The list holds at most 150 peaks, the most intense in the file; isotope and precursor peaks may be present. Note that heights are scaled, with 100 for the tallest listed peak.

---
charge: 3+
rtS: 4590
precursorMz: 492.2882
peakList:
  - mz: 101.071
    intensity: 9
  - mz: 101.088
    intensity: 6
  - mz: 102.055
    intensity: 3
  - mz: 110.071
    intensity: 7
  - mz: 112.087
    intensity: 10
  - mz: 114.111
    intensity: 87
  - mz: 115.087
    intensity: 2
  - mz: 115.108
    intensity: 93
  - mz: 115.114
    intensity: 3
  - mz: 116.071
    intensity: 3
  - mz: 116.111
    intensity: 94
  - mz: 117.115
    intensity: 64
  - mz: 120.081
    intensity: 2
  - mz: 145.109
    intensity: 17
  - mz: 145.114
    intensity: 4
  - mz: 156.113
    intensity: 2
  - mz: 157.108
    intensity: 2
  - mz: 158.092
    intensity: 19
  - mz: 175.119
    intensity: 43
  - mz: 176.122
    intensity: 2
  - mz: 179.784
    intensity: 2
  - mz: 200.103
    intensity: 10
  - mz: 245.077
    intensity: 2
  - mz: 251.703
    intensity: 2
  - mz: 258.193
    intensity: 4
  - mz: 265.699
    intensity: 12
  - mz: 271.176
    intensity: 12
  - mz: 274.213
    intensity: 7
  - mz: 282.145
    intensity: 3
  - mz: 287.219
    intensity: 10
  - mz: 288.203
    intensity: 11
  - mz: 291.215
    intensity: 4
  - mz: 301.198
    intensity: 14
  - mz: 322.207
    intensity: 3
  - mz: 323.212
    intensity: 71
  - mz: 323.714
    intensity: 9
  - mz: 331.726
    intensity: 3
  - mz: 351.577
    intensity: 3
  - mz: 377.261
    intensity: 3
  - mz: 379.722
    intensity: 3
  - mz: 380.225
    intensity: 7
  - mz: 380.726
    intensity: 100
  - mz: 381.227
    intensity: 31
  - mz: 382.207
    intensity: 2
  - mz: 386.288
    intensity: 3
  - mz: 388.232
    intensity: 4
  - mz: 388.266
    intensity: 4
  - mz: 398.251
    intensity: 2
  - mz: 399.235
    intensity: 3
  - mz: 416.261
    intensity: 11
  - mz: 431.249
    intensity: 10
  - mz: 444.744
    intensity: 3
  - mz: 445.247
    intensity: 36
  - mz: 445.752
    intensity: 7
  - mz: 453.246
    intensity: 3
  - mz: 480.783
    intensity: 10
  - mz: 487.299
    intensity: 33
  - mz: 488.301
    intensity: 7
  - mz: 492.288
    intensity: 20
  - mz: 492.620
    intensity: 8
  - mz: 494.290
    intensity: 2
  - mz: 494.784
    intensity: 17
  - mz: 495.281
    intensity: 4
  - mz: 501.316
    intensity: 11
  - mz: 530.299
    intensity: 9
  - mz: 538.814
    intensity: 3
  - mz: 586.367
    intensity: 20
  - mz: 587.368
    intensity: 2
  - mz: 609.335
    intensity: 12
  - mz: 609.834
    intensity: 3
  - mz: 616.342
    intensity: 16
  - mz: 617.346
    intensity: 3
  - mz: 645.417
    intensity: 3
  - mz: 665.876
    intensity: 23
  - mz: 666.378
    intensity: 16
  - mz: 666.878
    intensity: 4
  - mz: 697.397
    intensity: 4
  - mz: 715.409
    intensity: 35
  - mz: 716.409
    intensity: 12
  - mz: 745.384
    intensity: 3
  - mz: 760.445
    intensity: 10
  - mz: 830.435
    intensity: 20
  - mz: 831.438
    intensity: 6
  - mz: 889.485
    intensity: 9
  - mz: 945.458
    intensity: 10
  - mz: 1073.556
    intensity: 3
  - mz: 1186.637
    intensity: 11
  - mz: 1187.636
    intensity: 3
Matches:
#1 [+144.1021]-LK[+144.1021]DDEVAQLR 99%
Elemental formula: C58[13C]6H111N17[15N]2O20 | Share of listed intensity explained: 82% | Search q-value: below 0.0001 | Protein match: L-lactate dehydrogenase B chain (Ldhb, P16125) | Organism: Mus musculus | Precursor neutral mass: 1473.843 Da | Order not shown by the fragments: none
Fragment ions: y1 175.119, y2 288.203, y3 416.261, y4 487.299, y5 586.367, y6 715.409, y7 830.435, y8 945.458, y9++ 609.335, b1 258.193, b2++ 265.699, b3 645.417, b3++ 323.212, b4 760.445, b4++ 380.726, b5 889.485, b5++ 445.247, b6++ 494.784, b7++ 530.299, y1-H2O 157.108, y1-NH3 158.092, y2-NH3 271.176, y3-H2O 398.251, y3-NH3 399.235, y6-H2O 697.397, precursor+++ 492.288, int AQ 200.103, int DE 245.077, int K[+144.1021]D 388.232, imm(Q) 101.071, imm(E) 102.055, imm(R-NH3) 112.087, intact tag 145.109, reporter 114.111, reporter 115.108, reporter 115.114, reporter 116.111, reporter 117.115, y1 M+1 176.122, b3++ M+1 323.714, b4++ M+1 381.227, b5++ M+1 445.752, y4 M+1 488.301, precursor+++ M+1 492.620, b6++ M+1 495.281, y5 M+1 587.368, y9++ M+1 609.834, y6 M+1 716.409, y7 M+1 831.438

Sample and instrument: Source organism: Mus musculus. The sample: material: primary astrocytes; extract: singly phosphorylated peptides; fraction: 2. Proteolytic enzyme: trypsin. The peptides were measured on Q Exactive.